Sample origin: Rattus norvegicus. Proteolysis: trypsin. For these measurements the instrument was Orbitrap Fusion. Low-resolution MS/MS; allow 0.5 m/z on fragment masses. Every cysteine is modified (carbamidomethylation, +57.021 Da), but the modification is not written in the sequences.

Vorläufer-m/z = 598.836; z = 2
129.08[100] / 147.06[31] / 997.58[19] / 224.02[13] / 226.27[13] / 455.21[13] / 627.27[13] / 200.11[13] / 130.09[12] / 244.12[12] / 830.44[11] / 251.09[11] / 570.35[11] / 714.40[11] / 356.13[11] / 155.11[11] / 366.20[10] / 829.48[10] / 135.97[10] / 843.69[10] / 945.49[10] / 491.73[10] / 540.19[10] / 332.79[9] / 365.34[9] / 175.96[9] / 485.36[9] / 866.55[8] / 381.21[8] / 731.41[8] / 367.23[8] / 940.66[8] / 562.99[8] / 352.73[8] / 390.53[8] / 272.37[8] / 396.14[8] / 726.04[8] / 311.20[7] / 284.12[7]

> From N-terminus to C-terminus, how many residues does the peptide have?
Its length is 13 residues.

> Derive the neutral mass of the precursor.
1195.657 Da, which is the difference m/z − 1.00728 multiplied by 2.

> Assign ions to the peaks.
- y1-H2O, 129.08
- y1, 147.06
- b2, 200.11
- a5 or y5-H2O, 455.21
- y6, 570.35
- b7 or y7, 627.27
- y8, 714.40
- b10, 866.55
- y11, 997.58

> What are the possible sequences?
{"AKGPESGPAAALK": "very strong"}